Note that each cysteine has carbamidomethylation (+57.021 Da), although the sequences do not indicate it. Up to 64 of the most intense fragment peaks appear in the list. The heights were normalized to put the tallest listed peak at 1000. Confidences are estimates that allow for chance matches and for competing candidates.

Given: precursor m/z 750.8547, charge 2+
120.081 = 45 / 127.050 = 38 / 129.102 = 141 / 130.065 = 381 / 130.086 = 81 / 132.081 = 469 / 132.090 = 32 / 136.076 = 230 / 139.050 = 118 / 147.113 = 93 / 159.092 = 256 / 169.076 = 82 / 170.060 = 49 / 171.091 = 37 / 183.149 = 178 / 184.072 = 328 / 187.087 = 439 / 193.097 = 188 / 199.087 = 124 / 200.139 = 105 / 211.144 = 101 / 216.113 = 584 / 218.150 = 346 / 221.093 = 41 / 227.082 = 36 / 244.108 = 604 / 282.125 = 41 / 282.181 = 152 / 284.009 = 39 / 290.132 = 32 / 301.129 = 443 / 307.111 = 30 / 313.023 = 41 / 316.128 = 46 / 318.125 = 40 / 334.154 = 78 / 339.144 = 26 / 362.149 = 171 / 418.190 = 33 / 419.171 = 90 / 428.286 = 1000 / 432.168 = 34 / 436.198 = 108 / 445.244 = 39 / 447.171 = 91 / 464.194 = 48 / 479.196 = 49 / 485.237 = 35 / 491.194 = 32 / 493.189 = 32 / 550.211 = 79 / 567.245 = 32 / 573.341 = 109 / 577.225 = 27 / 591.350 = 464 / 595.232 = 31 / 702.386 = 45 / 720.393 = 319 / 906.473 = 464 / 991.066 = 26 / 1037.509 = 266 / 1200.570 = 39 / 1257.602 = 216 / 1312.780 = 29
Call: GWGYMWEYPIAK
Certainty: 99%
Could also be: nothing close
Modifications: none; Mass error: +2.7 ppm; Intensity explained: 69%; Cleavages seen: 9 of 11; From protein: Long-chain specific acyl-CoA dehydrogenase, mitochondrial (ACADL, P28330); Position in protein: 389-400; Species: Homo sapiens
Assigned peaks:
129.102	y(1)-H2O
130.086	y(1)-NH3
136.076	imm(Y)
147.113	y(1)
159.092	imm(W)
183.149	internal PI-CO
193.097	internal GY-CO
200.139	y(2)-H2O
211.144	internal PI
216.113	a(2)
218.150	y(2)
221.093	internal GY
244.108	b(2)
282.181	internal PIA
290.132	internal MW-CO
301.129	b(3)
316.128	internal WE
318.125	internal MW
428.286	y(4)
436.198	a(4)
445.244	internal YPIA
447.171	internal MWE
464.194	b(4)
479.196	internal WEY
577.225	b(5)-H2O
591.350	y(5)
595.232	b(5)
702.386	y(6)-H2O
720.393	y(6)
906.473	y(7)
1037.509	y(8)
1200.570	y(9)
1257.602	y(10)

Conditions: The biological material was derived from Homo sapiens. Fragmentation method: HCD.